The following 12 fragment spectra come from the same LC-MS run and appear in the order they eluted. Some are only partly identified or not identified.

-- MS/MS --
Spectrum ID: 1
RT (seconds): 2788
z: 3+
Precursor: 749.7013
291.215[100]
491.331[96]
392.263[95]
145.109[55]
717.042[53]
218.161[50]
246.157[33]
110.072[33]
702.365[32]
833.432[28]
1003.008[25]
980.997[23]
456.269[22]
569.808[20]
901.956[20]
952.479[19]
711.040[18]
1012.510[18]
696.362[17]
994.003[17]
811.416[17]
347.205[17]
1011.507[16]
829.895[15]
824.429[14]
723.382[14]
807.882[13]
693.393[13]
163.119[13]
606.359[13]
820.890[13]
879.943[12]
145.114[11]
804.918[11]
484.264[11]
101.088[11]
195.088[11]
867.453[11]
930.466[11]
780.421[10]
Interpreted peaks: 291.215 -> y1+; 491.331 -> y3+; 392.263 -> y2+; 145.109 -> cleaved tag; 717.042 -> parent-H3PO4+++; 218.161 -> a1+; 246.157 -> b1+; 110.072 -> imm(H); 833.432 -> y16-H3PO4++; 456.269 -> a3+; 569.808 -> b10-H3PO4++; 901.956 -> y17-H3PO4++; 952.479 -> y18-H3PO4++; 1012.510 -> y9+ isotope; 347.205 -> b2+; 1011.507 -> y9+; 829.895 -> b16-H3PO4++; 693.393 -> y5+; 606.359 -> y4+; 804.918 -> y15-H3PO4++; 484.264 -> b3+; 195.088 -> int. HG; 867.453 -> y7+; 780.421 -> y6+
Potential peptides:
1) (itraq4)-TTHGSALRTS(ph)GSSSSDVTK(itraq4) | tentative, 45%
2) (itraq4)-TTHGS(ph)ALRTSGSSSSDVTK(itraq4) | tentative, 45%
3) (itraq4)-TTHGSALRT(ph)SGSSSSDVTK(itraq4) | speculative, 5%
Species: Mus musculus
Precursor neutral mass: 2246.082 Da

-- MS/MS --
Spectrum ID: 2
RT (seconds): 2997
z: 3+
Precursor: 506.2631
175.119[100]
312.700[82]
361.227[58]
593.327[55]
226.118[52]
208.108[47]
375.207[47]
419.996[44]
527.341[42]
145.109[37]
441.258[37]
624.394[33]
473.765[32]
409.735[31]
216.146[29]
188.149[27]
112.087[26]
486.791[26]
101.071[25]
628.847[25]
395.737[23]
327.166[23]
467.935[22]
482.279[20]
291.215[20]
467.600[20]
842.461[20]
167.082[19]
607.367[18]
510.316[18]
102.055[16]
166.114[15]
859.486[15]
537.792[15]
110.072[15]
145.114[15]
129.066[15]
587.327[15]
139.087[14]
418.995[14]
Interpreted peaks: 175.119 -> y1+; 312.700 -> y5++; 361.227 -> y6++; 527.341 -> y4+; 145.109 -> cleaved tag; 441.258 -> b3+; 624.394 -> y5+; 216.146 -> b1+; 188.149 -> a1+; 112.087 -> imm(R-NH3); 101.071 -> imm(Q); 395.737 -> y7-H3PO4++; 327.166 -> int. PQT; 607.367 -> y5-NH3+; 510.316 -> y4-NH3+; 166.114 -> y2++
Potential peptides:
1) (itraq4)-APQTSS(ph)PPPVRR | good, 95%
Species: Mus musculus
Precursor neutral mass: 1515.767 Da
Order not fixed by the main ion series: P2-Q3, T4-S6, P9-V10

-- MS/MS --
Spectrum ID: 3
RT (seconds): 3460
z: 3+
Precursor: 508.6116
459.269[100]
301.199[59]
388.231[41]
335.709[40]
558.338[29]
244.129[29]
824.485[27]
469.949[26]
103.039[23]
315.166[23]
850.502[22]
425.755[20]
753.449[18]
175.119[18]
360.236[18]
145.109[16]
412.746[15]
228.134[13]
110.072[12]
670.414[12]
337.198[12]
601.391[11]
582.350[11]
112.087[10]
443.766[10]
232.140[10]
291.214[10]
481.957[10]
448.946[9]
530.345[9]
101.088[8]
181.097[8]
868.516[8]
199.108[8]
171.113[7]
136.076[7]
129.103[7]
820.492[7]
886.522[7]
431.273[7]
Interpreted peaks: 459.269 -> b4+; 301.199 -> y4++; 388.231 -> b3+; 335.709 -> y5-H3PO4++; 558.338 -> b5+; 175.119 -> y1+; 360.236 -> a3+; 145.109 -> cleaved tag; 228.134 -> int. GVA; 670.414 -> y5-H3PO4+; 601.391 -> y4+; 112.087 -> imm(R-NH3); 232.140 -> b1+; 530.345 -> a5+; 181.097 -> int. PT-H2O; 868.516 -> y7-H3PO4+; 199.108 -> int. PT; 171.113 -> int. VA; 431.273 -> a4+
Potential peptides:
1) (itraq4)-SGVAVPTS(ph)PK(itraq4)GR | firm, 98%
Species: Mus musculus
Precursor neutral mass: 1522.813 Da
Order not fixed by the main ion series: G2-V3, P6-S8, P9-G11

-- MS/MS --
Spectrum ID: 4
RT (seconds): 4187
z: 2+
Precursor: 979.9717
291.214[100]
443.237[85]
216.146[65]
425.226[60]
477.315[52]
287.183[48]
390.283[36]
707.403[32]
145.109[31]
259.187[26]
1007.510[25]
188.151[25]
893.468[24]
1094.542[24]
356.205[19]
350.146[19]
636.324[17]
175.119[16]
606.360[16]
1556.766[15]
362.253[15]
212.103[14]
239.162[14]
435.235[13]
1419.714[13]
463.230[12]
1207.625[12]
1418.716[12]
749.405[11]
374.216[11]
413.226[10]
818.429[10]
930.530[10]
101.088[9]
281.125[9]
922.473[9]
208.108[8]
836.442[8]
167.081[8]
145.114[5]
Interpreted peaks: 291.214 -> y1+; 443.237 -> b4-H3PO4+; 216.146 -> b1+; 477.315 -> y3+; 287.183 -> b2+; 390.283 -> y2+; 707.403 -> y5+; 145.109 -> cleaved tag; 259.187 -> a2+; 1007.510 -> y8+; 188.151 -> a1+; 893.468 -> y7+; 1094.542 -> y9+; 356.205 -> b3-H2O+; 606.360 -> y4+; 212.103 -> int. PN; 1419.714 -> y12+ isotope; 1207.625 -> y10+; 1418.716 -> y12+; 374.216 -> b3+; 818.429 -> y6-H2O+; 836.442 -> y6+
Potential peptides:
1) (itraq4)-AASS(ph)PNLSNGETESVK(itraq4) | firm, 98%
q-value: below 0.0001
Precursor neutral mass: 1957.929 Da
Order not fixed by the main ion series: P5-N6

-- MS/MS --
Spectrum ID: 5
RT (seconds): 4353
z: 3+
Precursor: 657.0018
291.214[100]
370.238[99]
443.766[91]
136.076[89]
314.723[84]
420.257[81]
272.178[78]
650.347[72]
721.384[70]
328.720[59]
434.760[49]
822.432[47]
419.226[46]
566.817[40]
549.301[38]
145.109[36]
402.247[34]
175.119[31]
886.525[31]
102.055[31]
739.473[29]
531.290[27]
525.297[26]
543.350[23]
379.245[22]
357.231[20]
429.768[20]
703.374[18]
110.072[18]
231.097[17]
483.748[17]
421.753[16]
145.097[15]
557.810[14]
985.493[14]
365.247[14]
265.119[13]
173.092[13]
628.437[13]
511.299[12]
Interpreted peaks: 291.214 -> y1+; 443.766 -> b6-H3PO4++; 136.076 -> imm(Y); 420.257 -> y2+; 272.178 -> b3-H3PO4++; 650.347 -> y4+; 721.384 -> y5+; 328.720 -> b4-H3PO4++; 822.432 -> y6+; 419.226 -> b5-H2O++; 549.301 -> y3+; 145.109 -> cleaved tag; 402.247 -> y2-H2O+; 886.525 -> b6-H3PO4+; 102.055 -> imm(E); 531.290 -> y3-H2O+; 525.297 -> b7-H3PO4++; 543.350 -> b3-H3PO4+; 379.245 -> b5-H3PO4++; 703.374 -> y5-H2O+; 231.097 -> int. TE; 483.748 -> b6-H2O++; 145.097 -> int. TA-CO; 985.493 -> y7+; 265.119 -> int. YT; 173.092 -> int. TA
Potential peptides:
1) (itraq4)-K(itraq4)GS(ph)ITEYTATEEK(itraq4) | firm, 99%
Species: Mus musculus
Precursor neutral mass: 1967.984 Da
Order not fixed by the main ion series: K1-E6

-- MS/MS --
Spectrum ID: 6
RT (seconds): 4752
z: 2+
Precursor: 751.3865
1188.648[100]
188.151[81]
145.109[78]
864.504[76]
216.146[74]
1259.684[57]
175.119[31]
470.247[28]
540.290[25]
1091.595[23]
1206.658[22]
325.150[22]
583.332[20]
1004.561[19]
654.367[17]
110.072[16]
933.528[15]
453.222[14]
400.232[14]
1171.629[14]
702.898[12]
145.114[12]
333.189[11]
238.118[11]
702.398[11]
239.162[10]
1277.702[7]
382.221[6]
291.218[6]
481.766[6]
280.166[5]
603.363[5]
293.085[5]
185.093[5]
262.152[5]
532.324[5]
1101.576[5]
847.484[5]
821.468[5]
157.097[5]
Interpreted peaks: 1188.648 -> y12-H3PO4+; 188.151 -> a1+; 145.109 -> cleaved tag; 864.504 -> y8+; 216.146 -> b1+; 175.119 -> y1+; 470.247 -> y4+; 540.290 -> b5-H3PO4+; 1091.595 -> y11-H3PO4+; 583.332 -> y5+; 1004.561 -> y10-H3PO4+; 654.367 -> y6+; 110.072 -> imm(H); 933.528 -> y9-H3PO4+; 453.222 -> y4-NH3+; 400.232 -> b3+; 702.898 -> parent-H3PO4++ isotope; 333.189 -> y3+; 702.398 -> parent-H3PO4++; 382.221 -> b3-H2O+; 603.363 -> int. PLAIHA; 185.093 -> int. PS; 262.152 -> y2+; 532.324 -> int. PLAIH; 847.484 -> y8-NH3+; 821.468 -> b8-H3PO4+; 157.097 -> int. PS-CO
Potential peptides:
1) (itraq4)-APSAS(ph)PLAIHASR | firm, 99%
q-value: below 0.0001
Species: Mus musculus
Precursor neutral mass: 1500.758 Da
Order not fixed by the main ion series: P2-S3, A4-S5, P6-L7

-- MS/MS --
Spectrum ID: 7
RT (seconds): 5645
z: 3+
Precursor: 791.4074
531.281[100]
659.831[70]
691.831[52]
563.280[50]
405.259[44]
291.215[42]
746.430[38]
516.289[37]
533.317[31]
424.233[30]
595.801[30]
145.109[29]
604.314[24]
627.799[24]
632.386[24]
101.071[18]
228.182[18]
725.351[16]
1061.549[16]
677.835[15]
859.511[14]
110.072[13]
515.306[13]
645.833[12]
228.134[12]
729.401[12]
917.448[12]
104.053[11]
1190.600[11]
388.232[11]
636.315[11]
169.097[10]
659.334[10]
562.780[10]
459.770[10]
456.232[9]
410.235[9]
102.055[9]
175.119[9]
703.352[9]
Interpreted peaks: 691.831 -> b9++; 563.280 -> b7++; 405.259 -> y2+; 291.215 -> y1+; 746.430 -> y5+; 516.289 -> y3-NH3+; 533.317 -> y3+; 145.109 -> cleaved tag; 627.799 -> b8++; 632.386 -> y4+; 101.071 -> imm(Q); 1061.549 -> b7-CH4SO+; 859.511 -> y6+; 515.306 -> y3-H2O+; 228.134 -> int. LN; 729.401 -> y5-NH3+; 104.053 -> imm(M); 1190.600 -> b8-CH4SO+; 388.232 -> y2-NH3+; 456.232 -> b5++; 102.055 -> imm(E)
Potential peptides:
1) (itraq4)-M(ox)SMK(itraq4)EVDEQMLNVQNK(itraq4) | fair, 70%
2) (itraq4)-MSM(ox)K(itraq4)EVDEQMLNVQNK(itraq4) | speculative, 30%
Precursor neutral mass: 2371.200 Da

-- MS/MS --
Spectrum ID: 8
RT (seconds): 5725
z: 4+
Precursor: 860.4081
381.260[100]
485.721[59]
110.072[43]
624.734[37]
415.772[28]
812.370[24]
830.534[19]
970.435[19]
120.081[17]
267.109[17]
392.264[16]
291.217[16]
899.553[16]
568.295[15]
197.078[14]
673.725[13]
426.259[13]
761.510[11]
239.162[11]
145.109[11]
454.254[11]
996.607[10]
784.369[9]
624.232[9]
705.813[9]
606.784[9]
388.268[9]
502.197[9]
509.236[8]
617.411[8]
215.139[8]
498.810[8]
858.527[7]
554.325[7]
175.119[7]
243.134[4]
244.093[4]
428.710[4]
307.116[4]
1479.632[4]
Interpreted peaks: 381.260 -> y4++; 485.721 -> b8++; 110.072 -> imm(H); 415.772 -> y5-H3PO4++; 830.534 -> y5-H3PO4+; 970.435 -> b8+; 120.081 -> imm(F); 267.109 -> int. EH; 392.264 -> y2+; 291.217 -> y1+; 568.295 -> b4+; 426.259 -> a3+; 761.510 -> y4+; 145.109 -> cleaved tag; 454.254 -> b3+; 784.369 -> b6+; 705.813 -> b12-H2O++; 606.784 -> b10++; 509.236 -> int. EHEL; 215.139 -> int. LE-CO; 243.134 -> int. LE; 244.093 -> int. NE
Potential peptides:
1) (itraq4)-TAHNSEADLEESFNEHELEPSS(ph)PK(itraq4)TK(itraq4) | good, 90%
Species: Mus musculus
Precursor neutral mass: 3437.603 Da
Order not fixed by the main ion series: T1-H3, S5-E6, A7-D8, L9-E10, E11-S22, P23-K24

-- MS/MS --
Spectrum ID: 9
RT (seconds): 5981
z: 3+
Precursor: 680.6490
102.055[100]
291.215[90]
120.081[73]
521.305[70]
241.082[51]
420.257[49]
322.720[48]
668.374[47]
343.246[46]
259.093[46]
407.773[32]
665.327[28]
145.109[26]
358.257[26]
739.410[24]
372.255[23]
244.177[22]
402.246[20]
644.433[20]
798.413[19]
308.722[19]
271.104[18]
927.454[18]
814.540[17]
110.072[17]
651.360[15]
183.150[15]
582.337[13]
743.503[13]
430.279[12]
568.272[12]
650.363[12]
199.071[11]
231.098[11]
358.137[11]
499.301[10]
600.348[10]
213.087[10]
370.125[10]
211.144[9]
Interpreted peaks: 102.055 -> imm(E); 291.215 -> y1+; 120.081 -> imm(F); 521.305 -> y3+; 241.082 -> int. EE-H2O; 420.257 -> y2+; 668.374 -> y4+; 343.246 -> b2+; 259.093 -> int. EE; 145.109 -> cleaved tag; 739.410 -> y5+; 244.177 -> b1+; 402.246 -> y2-H2O+; 430.279 -> b3+; 650.363 -> y4-H2O+; 231.098 -> int. TE; 499.301 -> b4-H3PO4+; 600.348 -> b5-H3PO4+; 213.087 -> int. TE-H2O
Potential peptides:
1) (itraq4)-VVSS(ph)TSEEEEAFTEK(itraq4) | tentative, 50%
2) (itraq4)-VVSSTS(ph)EEEEAFTEK(itraq4) | speculative, 30%
3) (itraq4)-VVSST(ph)SEEEEAFTEK(itraq4) | speculative, 20%
Species: Mus musculus
Precursor neutral mass: 2038.925 Da

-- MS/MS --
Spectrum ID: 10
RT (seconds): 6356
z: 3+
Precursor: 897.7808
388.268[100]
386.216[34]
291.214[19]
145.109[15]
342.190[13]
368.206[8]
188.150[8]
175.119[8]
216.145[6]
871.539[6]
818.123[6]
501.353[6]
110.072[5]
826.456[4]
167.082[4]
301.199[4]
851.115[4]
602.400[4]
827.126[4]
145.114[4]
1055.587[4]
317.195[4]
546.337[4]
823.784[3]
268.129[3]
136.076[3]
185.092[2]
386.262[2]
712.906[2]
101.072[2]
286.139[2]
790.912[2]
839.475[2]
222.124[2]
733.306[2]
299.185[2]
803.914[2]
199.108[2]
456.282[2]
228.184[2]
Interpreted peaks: 388.268 -> y2+; 386.216 -> b3-H3PO4+; 291.214 -> y1+; 145.109 -> cleaved tag; 188.150 -> a1+; 216.145 -> b1+; 871.539 -> y7+; 501.353 -> y3+; 167.082 -> int. PS-H2O; 602.400 -> y4+; 1055.587 -> y20-H3PO4++; 317.195 -> b2+; 268.129 -> int. PST-H2O; 185.092 -> int. PS; 712.906 -> y13-H3PO4++; 286.139 -> int. PST; 299.185 -> b2-H2O+
Potential peptides:
1) (itraq4)-ATS(ph)PSTLVSTGPSSRS(ph)PATTLPK(itraq4) | tentative, 60%
2) (itraq4)-ATS(ph)PSTLVSTGPSS(ph)RSPATTLPK(itraq4) | speculative, 10%
3) (itraq4)-ATS(ph)PSTLVSTGPS(ph)SRSPATTLPK(itraq4) | speculative, 10%
4) something unlisted | speculative, 20%
Precursor neutral mass: 2690.321 Da

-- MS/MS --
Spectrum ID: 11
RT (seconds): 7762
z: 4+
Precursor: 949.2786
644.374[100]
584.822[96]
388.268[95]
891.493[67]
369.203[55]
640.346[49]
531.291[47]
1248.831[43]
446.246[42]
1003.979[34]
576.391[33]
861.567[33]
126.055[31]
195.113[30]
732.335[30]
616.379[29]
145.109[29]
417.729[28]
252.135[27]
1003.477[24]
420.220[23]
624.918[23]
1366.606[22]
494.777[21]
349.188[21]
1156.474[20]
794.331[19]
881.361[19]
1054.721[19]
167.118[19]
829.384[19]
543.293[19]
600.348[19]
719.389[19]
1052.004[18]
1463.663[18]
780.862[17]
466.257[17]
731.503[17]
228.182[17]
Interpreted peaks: 388.268 -> y2+; 891.493 -> b6-H3PO4+; 1248.831 -> y9+; 446.246 -> b6-H3PO4++; 576.391 -> y8++; 145.109 -> cleaved tag; 624.918 -> y9++; 494.777 -> b7-H3PO4++; 1054.721 -> y7+; 600.348 -> int. PTK(itraq4)E; 731.503 -> y4+
Potential peptides:
1) (itraq4)-AYGNK(itraq4)S(ph)PPTPTALLS(ph)PTK(itraq4)EPPPLLAK(itraq4)PK(itraq4) | tentative, 45%
2) (itraq4)-AYGNK(itraq4)S(ph)PPT(ph)PTALLSPTK(itraq4)EPPPLLAK(itraq4)PK(itraq4) | speculative, 25%
3) (itraq4)-AYGNK(itraq4)S(ph)PPTPTALLSPT(ph)K(itraq4)EPPPLLAK(itraq4)PK(itraq4) | speculative, 10%
4) (itraq4)-AYGNK(itraq4)S(ph)PPTPT(ph)ALLSPTK(itraq4)EPPPLLAK(itraq4)PK(itraq4) | speculative, 10%
Species: Mus musculus
Precursor neutral mass: 3793.085 Da

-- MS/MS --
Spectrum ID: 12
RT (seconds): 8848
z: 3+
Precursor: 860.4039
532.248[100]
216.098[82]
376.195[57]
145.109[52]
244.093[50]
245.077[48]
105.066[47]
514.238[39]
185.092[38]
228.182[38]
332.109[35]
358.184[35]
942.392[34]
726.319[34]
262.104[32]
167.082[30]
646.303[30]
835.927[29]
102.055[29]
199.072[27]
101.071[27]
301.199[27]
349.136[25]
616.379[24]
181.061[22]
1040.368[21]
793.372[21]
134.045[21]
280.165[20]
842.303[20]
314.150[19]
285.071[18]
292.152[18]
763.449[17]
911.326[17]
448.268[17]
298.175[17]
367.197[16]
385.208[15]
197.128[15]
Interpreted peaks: 532.248 -> b5-H3PO4+; 216.098 -> int. SQ; 376.195 -> b3+; 145.109 -> cleaved tag; 244.093 -> y2-H2O+; 245.077 -> y2-NH3+; 185.092 -> int. PS; 332.109 -> y3-NH3+; 358.184 -> b3-H2O+; 262.104 -> y2+; 167.082 -> int. PS-H2O; 646.303 -> y6+; 102.055 -> imm(E); 101.071 -> imm(Q); 349.136 -> y3+; 616.379 -> int. TELK(itraq4); 1040.368 -> b9-H2O+; 793.372 -> y7+; 134.045 -> y1+; 280.165 -> int. PSI-H2O; 842.303 -> b7+; 911.326 -> b8-H2O+; 298.175 -> int. PSI; 385.208 -> int. PSIS
Potential peptides:
1) (itraq4)-SGSSS(ph)PDSEITELK(itraq4)FPSISQD | tentative, 55%
2) (itraq4)-SGSS(ph)SPDSEITELK(itraq4)FPSISQD | speculative, 30%
3) something unlisted | speculative, 15%
Species: Mus musculus
Precursor neutral mass: 2578.190 Da

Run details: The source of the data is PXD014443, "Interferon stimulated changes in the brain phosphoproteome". Taxonomy: Mus musculus. Sample conditions: material: primary astrocytes; extract: singly phosphorylated peptides; fraction: 2. Digestion of the proteins employed trypsin. The peptides were measured on Q Exactive.